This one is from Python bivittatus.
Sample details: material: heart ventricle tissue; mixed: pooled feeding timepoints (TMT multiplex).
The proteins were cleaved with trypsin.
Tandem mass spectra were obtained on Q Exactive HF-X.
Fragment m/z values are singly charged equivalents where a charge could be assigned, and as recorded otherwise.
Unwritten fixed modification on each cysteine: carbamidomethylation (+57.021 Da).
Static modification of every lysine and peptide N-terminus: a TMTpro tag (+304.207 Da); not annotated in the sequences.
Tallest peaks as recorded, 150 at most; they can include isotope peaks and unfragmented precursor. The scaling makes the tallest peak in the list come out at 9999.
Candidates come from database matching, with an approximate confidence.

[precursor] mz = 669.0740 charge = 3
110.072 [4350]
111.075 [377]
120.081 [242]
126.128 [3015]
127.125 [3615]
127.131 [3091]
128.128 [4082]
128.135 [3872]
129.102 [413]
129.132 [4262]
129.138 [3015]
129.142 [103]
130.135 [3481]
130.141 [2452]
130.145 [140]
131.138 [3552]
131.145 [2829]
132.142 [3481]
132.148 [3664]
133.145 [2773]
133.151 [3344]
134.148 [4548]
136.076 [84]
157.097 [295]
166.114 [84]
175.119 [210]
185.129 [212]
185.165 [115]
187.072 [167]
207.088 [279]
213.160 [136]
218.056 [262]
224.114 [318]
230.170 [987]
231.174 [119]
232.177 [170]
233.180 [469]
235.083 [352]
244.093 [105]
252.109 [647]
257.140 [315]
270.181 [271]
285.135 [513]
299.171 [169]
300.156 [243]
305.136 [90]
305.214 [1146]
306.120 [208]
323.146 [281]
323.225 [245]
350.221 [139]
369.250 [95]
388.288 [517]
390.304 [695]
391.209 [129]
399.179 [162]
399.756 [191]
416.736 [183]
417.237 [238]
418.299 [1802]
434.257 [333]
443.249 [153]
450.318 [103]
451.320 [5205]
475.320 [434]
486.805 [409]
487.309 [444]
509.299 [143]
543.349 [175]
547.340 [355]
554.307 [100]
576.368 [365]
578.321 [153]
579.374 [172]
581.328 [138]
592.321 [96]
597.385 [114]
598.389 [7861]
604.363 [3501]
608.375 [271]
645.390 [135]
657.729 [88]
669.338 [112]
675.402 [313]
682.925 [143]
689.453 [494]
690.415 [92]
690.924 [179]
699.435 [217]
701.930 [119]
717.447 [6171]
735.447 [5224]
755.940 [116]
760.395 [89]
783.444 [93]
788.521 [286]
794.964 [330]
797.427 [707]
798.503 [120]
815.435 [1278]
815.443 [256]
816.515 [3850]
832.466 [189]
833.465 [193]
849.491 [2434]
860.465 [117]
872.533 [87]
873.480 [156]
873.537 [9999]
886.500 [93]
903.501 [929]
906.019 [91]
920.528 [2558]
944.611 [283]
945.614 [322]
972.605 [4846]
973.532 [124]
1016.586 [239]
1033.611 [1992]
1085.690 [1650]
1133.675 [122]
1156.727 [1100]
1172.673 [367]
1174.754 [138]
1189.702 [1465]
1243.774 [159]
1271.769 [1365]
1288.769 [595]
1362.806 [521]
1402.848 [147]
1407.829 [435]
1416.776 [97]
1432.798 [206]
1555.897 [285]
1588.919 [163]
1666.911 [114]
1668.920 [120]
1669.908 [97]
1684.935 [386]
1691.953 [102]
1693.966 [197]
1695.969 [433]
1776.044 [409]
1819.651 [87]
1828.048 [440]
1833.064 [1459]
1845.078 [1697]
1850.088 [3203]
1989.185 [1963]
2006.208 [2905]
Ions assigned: 873.537 = b6, 598.389 = y2, 717.447 = b4, 735.447 = y3, 451.320 = y1, 972.605 = b7, 134.148 = reporter, 110.072 = imm. H, 129.132 = reporter, 128.128 = reporter, 128.135 = reporter, 816.515 = b5, 132.148 = reporter, 127.125 = reporter, 131.138 = reporter, 604.363 = b3, 130.135 = reporter, 132.142 = reporter, 133.151 = reporter, 127.131 = reporter, 126.128 = reporter, 129.138 = reporter, 131.145 = reporter, 133.145 = reporter, 920.528 = y5, 130.141 = reporter, 849.491 = y4, 1033.611 = y6, 418.299 = b1, 1085.690 = b8, 1189.702 = y8, 305.214 = cleaved tag, 1156.727 = b9, 903.501 = y5-NH3, 390.304 = a1, 252.109 = internal NH, 1288.769 = y9, 285.135 = internal HF, 689.453 = a4, 1407.829 = b11, 475.320 = b2, 129.102 = internal VG-CO, 111.075 = imm. H+i, 1172.673 = y8-NH3, 576.368 = a3, 945.614 = a7+i, 224.114 = internal NH-CO, 257.140 = internal HF-CO, 157.097 = internal VG, 788.521 = a5, 944.611 = a7, 323.146 = internal ANH, 270.181 = internal LVG, 300.156 = internal GEL, 120.081 = imm. F, 1016.586 = y6-NH3, 699.435 = b4-H2O, 185.129 = internal LA, 833.465 = y4-NH3+i, 832.466 = y4-NH3, 416.736 = y4-NH3^2, 299.171 = internal LAN, 187.072 = internal GE, 399.179 = internal NHF, 130.145 = reporter, 213.160 = internal LV, 798.503 = b5-H2O, 185.165 = internal LV-CO, 129.142 = reporter, 369.250 = internal LVGV
Top candidate: IGELVGVLANHFK [99%]
Precursor error: -0.8 ppm
Organism: Python bivittatus
Measured neutral mass: 2004.200 Da
Order taken from the database: none